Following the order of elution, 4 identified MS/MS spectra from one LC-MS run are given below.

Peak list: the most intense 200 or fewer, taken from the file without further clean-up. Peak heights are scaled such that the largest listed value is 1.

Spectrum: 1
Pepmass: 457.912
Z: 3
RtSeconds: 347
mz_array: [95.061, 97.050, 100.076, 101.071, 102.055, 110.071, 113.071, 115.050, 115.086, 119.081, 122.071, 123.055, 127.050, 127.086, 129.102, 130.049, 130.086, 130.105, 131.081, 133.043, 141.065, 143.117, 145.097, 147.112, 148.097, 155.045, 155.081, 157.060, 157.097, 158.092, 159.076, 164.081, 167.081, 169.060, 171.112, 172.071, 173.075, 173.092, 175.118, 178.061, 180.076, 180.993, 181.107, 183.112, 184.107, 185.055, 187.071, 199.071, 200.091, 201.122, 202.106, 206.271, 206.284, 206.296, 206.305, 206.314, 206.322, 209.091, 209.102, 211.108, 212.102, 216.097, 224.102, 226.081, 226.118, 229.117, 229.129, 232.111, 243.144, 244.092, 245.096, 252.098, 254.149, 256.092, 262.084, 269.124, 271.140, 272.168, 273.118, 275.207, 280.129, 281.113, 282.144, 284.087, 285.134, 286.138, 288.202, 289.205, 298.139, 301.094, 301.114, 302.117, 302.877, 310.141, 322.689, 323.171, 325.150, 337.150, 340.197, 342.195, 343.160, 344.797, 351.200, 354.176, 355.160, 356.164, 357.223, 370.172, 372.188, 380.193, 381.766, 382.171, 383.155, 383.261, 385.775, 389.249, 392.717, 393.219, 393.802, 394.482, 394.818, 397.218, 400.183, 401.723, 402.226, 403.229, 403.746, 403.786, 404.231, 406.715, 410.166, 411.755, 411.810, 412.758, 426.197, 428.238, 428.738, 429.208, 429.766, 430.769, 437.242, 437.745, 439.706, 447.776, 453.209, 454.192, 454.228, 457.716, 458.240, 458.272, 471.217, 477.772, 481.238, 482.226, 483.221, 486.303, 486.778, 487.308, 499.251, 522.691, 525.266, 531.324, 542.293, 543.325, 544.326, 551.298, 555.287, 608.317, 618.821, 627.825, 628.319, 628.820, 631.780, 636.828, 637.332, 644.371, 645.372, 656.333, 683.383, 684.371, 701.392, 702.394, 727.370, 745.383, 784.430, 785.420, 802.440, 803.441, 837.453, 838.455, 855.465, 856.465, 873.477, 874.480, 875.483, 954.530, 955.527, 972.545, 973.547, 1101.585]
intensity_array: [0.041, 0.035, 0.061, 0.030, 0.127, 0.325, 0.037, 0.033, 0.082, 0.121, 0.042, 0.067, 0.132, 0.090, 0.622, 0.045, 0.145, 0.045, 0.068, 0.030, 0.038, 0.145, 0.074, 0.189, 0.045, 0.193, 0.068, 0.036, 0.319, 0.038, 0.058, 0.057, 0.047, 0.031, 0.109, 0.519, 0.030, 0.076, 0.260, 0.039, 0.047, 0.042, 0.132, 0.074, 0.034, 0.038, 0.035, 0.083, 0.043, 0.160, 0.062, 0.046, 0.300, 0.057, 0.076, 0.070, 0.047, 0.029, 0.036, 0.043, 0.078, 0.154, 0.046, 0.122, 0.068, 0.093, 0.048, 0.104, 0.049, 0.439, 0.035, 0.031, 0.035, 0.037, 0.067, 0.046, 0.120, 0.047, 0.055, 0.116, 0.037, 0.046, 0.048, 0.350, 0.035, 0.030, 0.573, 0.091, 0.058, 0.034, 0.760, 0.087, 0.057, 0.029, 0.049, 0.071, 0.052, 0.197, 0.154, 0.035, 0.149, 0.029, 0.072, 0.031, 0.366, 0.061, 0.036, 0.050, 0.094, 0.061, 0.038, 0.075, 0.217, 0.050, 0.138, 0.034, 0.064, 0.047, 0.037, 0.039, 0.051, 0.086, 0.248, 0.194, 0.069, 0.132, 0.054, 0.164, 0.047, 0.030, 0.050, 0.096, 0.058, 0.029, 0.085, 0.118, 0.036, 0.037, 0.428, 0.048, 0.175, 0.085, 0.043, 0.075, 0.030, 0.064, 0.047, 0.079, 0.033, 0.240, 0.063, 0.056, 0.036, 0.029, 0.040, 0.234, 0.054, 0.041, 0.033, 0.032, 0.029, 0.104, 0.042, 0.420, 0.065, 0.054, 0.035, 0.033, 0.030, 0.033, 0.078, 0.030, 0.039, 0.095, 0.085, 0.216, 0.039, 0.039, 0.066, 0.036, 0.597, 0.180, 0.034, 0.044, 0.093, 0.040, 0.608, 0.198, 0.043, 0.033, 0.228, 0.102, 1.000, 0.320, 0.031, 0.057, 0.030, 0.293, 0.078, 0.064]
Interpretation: VGNEVATGTGPNKK - near certain, 99%
Matched intensity: 60%
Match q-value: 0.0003
Fragment ions: y9 = 873.48; internal GNE = 301.11; a2 = 129.10; y8 = 802.44; y7 = 701.39; internal GN = 172.07; internal NE = 244.09; y5 = 543.33; y9 iso1 = 874.48; b2 = 157.10; y10 = 972.55; b4 = 400.18; y4 = 486.30; y9-H2O = 855.47; b4-NH3 = 383.16; y6 = 644.37; y8 iso1 = 803.44; y8(2+) = 401.72; y1 = 147.11; y7 iso1 = 702.39; y9(2+) = 437.24; internal EV-CO = 201.12; internal GTG = 216.10; internal PNK = 340.20; internal NEV = 343.16; internal VA-CO = 143.12; y1-NH3 = 130.09; imm E = 102.06; internal NE-H2O = 226.08; b3 = 271.14; y9-H2O(2+) = 428.24; y2 = 275.21; internal VA = 171.11; y9-H2O iso1 = 856.47; y13(2+) = 636.83; a4 = 372.19; y8-H2O = 784.43; internal EV = 229.12; internal GP-CO = 127.09; internal GNE iso1 = 302.12; internal GPNK = 397.22; y9(2+) iso1 = 437.75; y13(2+) iso1 = 637.33; y10 iso1 = 973.55; internal PN = 212.10; y13-NH3(2+) = 628.32; internal AT = 173.09; b4-H2O = 382.17; internal AT-CO = 145.10; y7(2+) = 351.20; y8(2+) iso1 = 402.23; internal GP = 155.08; internal TG-CO = 131.08; y7-H2O = 683.38; y5 iso1 = 544.33; y11 = 1101.59; y8-H2O(2+) = 392.72; internal TG = 159.08; y10-H2O = 954.53; y10-H2O(2+) = 477.77; y11(2+) = 551.30; y10(2+) = 486.78; internal NEV-H2O = 325.15; internal TGPN = 370.17; a3 = 243.14; y6(2+) = 322.69; y8-H2O(2+) iso1 = 393.22; y5(2+) = 272.17; internal GPN = 269.12; a2 iso1 = 130.11; internal EV-H2O = 211.11; y11-H2O(2+) = 542.29; y4 iso1 = 487.31; y8-NH3 = 785.42; y6 iso1 = 645.37; internal TG-H2O = 141.07; y9-H2O(2+) iso1 = 428.74; b5-H2O = 481.24; y7-NH3 = 684.37; y7-H2O(2+) = 342.20; internal NE iso1 = 245.10; y3 = 389.25; internal PN-CO = 184.11; y13-H2O(2+) = 627.83; b5 = 499.25; y12(2+) = 608.32; y9 iso2 = 875.48; y13-NH3(2+) iso1 = 628.82; y10-H2O iso1 = 955.53; internal GN iso1 = 173.08; b5-NH3 = 482.23

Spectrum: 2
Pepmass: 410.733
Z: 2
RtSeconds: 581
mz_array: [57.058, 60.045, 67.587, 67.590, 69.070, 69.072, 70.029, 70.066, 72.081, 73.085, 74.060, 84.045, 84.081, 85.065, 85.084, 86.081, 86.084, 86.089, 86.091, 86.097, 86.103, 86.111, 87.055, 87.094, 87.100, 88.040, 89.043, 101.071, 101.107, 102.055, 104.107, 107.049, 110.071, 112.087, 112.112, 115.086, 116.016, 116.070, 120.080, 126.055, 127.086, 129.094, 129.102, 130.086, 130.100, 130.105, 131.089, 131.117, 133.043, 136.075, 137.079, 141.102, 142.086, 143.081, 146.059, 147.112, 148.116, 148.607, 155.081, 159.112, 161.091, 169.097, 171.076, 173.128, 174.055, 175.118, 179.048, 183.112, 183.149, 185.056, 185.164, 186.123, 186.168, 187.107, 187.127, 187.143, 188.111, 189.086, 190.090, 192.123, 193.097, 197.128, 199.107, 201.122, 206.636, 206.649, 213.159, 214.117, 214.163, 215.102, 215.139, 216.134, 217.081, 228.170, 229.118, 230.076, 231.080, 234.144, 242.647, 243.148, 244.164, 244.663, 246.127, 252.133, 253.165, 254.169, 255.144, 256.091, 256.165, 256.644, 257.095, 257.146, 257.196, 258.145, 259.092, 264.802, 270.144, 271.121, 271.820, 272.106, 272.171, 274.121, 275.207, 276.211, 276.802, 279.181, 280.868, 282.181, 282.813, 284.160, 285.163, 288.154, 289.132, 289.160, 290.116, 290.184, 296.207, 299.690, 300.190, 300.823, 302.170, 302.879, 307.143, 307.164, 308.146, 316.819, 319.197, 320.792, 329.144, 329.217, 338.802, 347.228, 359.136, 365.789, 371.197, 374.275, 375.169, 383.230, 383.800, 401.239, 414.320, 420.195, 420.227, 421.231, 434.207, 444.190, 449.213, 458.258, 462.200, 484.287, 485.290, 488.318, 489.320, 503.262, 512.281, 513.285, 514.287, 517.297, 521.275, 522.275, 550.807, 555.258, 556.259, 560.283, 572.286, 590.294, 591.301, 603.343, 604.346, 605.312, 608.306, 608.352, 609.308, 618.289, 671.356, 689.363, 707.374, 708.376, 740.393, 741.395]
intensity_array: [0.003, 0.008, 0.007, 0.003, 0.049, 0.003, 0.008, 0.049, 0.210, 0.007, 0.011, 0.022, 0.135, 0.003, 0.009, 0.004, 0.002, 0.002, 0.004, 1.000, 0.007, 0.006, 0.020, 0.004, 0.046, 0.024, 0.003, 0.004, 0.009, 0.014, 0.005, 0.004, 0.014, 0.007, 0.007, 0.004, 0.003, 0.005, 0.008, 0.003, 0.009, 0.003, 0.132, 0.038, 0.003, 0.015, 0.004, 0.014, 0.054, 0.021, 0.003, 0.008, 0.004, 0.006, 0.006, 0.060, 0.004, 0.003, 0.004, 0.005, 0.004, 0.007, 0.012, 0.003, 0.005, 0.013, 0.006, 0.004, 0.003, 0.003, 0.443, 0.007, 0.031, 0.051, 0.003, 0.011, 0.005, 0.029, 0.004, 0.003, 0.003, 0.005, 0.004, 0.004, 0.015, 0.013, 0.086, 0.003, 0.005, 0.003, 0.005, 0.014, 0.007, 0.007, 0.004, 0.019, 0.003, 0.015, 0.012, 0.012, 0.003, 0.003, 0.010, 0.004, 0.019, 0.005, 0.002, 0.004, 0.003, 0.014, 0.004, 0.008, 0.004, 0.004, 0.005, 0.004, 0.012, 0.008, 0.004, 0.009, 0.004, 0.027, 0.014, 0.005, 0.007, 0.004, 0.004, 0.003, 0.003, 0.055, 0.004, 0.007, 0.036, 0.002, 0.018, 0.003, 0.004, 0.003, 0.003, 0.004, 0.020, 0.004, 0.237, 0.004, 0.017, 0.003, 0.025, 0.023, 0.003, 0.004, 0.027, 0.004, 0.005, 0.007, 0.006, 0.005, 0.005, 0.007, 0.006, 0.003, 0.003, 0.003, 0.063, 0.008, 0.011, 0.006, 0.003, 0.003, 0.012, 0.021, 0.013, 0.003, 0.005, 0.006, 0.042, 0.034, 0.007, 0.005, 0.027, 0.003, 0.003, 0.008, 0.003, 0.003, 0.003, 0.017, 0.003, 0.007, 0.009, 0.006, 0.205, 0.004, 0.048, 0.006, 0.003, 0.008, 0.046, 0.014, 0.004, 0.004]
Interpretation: IVSTLC[Carbamidomethyl]K - near certain, 99%
Matched intensity: 75%
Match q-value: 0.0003
Fragment ions: imm L/I = 86.10; a2 = 185.16; y2 = 307.14; imm V = 72.08; y5 = 608.31; imm K-NH3 = 84.08; y1-H2O = 129.10; b2 = 213.16; y3 = 420.23; y1 = 147.11; internal STL-H2O = 284.16; imm C(cam) = 133.04; internal VS = 187.11; y5 iso1 = 609.31; y6 = 707.37; y1-NH3 = 130.09; y2-H2O = 289.13; a2 iso1 = 186.17; internal ST = 189.09; y4 = 521.28; internal LC[Carbamidomethyl] = 274.12; internal STL = 302.17; y2-NH3 = 290.12; y2 iso1 = 308.15; y5-H2O = 590.29; y1-H2O iso1 = 130.11; y6 iso1 = 708.38; internal VST-H2O = 270.14; internal ST-H2O = 171.08; internal STLC[Carbamidomethyl] = 462.20; imm T = 74.06; internal TL-CO = 187.14; internal LC[Carbamidomethyl]-CO = 246.13; imm K = 101.11; imm K-NH3 iso1 = 85.08; imm S = 60.05; y3 iso1 = 421.23; y6-H2O = 689.36; internal VS-H2O = 169.10; b4-H2O = 383.23; internal VST = 288.15; imm V iso1 = 73.09; y4-H2O = 503.26; b2 iso1 = 214.16; internal VS iso1 = 188.11; internal TL = 215.14; internal TLC[Carbamidomethyl] = 375.17; internal TL-H2O = 197.13; internal VS-CO = 159.11; internal ST iso1 = 190.09; y1-NH3 iso1 = 131.09; internal STL-H2O iso1 = 285.16; y1 iso1 = 148.12; y4-H2O(2+) = 252.13; internal ST-CO = 161.09; b4 = 401.24; y5-H2O iso1 = 591.30; b3 = 300.19; y4 iso1 = 522.28; b3-H2O = 282.18; internal VST iso1 = 289.16

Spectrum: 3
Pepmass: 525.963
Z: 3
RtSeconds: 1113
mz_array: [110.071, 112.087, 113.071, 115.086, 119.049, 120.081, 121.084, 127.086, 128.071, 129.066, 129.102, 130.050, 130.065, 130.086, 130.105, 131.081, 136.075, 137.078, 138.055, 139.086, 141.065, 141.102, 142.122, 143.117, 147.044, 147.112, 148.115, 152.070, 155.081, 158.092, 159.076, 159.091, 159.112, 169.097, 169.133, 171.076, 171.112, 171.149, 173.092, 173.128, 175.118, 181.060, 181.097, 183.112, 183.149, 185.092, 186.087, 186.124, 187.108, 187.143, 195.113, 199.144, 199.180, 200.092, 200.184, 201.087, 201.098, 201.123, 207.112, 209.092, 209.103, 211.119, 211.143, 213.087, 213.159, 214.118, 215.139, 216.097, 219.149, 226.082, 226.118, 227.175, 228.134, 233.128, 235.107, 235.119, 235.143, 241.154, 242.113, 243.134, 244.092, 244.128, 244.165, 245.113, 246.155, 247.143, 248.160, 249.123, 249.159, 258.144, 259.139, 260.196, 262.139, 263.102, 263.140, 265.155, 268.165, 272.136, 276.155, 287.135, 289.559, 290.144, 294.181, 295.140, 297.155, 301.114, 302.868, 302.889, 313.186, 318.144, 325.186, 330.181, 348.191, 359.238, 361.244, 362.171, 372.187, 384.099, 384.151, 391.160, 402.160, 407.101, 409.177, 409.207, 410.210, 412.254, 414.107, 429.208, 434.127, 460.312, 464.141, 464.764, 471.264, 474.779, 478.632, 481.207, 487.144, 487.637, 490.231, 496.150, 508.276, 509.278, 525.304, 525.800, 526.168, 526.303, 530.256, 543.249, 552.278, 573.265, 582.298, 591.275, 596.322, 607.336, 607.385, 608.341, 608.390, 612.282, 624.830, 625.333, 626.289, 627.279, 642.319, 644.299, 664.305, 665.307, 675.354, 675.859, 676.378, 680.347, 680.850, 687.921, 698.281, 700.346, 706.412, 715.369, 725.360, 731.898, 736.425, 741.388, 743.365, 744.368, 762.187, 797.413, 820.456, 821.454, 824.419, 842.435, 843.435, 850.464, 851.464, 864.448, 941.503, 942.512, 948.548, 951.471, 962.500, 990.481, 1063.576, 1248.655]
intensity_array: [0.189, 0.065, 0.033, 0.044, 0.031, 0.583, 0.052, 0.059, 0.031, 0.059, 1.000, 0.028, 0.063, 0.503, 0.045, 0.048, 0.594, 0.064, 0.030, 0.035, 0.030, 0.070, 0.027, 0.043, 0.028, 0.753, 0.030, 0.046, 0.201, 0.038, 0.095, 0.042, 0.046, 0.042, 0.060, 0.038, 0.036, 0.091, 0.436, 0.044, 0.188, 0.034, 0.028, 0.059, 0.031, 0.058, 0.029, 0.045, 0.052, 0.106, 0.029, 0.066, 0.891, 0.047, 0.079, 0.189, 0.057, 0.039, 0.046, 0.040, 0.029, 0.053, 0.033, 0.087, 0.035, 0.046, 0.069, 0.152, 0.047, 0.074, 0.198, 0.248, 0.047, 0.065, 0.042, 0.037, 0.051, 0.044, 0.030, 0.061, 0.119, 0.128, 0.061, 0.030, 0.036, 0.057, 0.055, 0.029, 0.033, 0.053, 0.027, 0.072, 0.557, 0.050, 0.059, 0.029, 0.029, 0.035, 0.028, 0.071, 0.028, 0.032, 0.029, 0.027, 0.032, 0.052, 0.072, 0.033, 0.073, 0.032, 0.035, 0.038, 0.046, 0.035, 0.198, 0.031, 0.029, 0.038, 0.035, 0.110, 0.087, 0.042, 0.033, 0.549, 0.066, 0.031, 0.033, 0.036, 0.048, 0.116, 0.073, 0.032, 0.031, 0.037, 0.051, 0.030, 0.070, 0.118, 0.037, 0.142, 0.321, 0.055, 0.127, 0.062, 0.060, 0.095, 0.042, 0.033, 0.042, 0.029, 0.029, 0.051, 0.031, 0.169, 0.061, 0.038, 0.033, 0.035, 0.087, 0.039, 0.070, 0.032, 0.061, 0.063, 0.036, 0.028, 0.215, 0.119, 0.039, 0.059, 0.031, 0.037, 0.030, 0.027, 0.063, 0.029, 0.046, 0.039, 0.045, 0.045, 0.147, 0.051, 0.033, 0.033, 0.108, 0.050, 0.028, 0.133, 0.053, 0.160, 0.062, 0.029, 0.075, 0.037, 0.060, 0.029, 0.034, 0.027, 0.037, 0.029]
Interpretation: ILTGGADKNVVVFDK - near certain, 99%
Matched intensity: 43%
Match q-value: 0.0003
Fragment ions: y1-H2O = 129.10; a2 = 199.18; y1 = 147.11; imm F = 120.08; y2 = 262.14; y3 = 409.21; y1-NH3 = 130.09; y4 = 508.28; b2 = 227.18; y13(2+) = 675.35; internal TGG = 216.10; y2-H2O = 244.13; internal GAD = 244.09; y13(2+) iso1 = 675.86; y7 = 820.46; y12(2+) = 624.83; a2 iso1 = 200.18; internal NVV = 313.19; internal TGGA = 287.14; y3 iso1 = 410.21; y6 = 706.41; y8 = 948.55; y2 iso1 = 263.14; y4 iso1 = 509.28; imm F iso1 = 121.08; internal GGAD = 301.11; y7 iso1 = 821.45; y14(2+) = 731.90; y12(2+) iso1 = 625.33; y9 = 1063.58; y8(2+) = 474.78; internal ADKN = 429.21; internal NVVV = 412.25; internal VFD = 362.17; y11(2+) = 596.32; y1 iso1 = 148.12; y2-NH3 = 245.11; internal GADK = 372.19; y12 = 1248.66; internal GGA = 186.09

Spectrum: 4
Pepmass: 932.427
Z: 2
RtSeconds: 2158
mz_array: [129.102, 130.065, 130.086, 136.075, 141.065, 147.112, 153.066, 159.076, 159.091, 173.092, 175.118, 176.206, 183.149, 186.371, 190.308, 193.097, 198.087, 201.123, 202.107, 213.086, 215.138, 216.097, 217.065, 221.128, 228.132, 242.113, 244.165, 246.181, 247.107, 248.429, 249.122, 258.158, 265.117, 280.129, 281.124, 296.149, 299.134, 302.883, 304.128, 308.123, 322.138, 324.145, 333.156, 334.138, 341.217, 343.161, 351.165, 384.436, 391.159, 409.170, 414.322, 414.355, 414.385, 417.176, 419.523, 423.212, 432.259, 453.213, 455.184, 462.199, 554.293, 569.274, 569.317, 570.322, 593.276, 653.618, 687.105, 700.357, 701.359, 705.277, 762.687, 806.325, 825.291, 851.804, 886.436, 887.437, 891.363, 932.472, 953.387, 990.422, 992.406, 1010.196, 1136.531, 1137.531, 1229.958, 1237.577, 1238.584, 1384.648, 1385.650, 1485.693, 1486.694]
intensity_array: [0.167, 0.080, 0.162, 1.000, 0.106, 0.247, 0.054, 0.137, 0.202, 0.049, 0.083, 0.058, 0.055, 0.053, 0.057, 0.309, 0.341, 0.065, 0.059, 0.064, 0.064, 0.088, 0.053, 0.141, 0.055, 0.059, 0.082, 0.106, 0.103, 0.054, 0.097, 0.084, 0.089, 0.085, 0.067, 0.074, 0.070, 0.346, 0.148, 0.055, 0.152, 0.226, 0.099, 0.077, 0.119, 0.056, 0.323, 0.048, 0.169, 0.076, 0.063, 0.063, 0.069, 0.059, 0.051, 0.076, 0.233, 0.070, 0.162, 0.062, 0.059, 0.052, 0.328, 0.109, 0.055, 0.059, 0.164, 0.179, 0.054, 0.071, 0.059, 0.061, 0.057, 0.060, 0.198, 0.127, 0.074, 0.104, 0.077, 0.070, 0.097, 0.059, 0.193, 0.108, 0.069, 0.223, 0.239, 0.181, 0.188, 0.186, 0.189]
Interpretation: ASGYTFTSYWMHWVK - near certain, 99%
Matched intensity: 53%
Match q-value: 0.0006
Fragment ions: imm Y = 136.08; b3-H2O = 198.09; y4 = 569.32; y1 = 147.11; y9 iso1 = 1238.58; y3 = 432.26; y9 = 1237.58; imm W = 159.09; y6 = 886.44; y8 = 1136.53; y11 iso1 = 1486.69; y10 iso1 = 1385.65; y11 = 1485.69; y10 = 1384.65; y5 = 700.36; y1-H2O = 129.10; internal WMH = 455.18; y1-NH3 = 130.09; internal GYT = 322.14; internal GYT-H2O = 304.13; b2 = 159.08; y6 iso1 = 887.44; y4 iso1 = 570.32; y8 iso1 = 1137.53; y2 = 246.18; b2-H2O = 141.07; b3 = 216.10; internal SGYT = 409.17; internal HWV = 423.21; b5-H2O = 462.20; internal SGY = 308.12; y5 iso1 = 701.36

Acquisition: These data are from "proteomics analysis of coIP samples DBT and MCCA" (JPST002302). Sample origin: Mus musculus. Heart lysates in RIPA buffer immunoprecipitated with anti-DBT, anti-MCCA or IgG on protein G beads; tryptic peptides analysed label-free by nanoLC C18 on Q Exactive HF, positive ESI, data-dependent acquisition. Recorded for this sample: genotype: wild type; treatment: IgG control pull-down. Digestion enzyme: trypsin. The spectra were recorded with HCD fragmentation.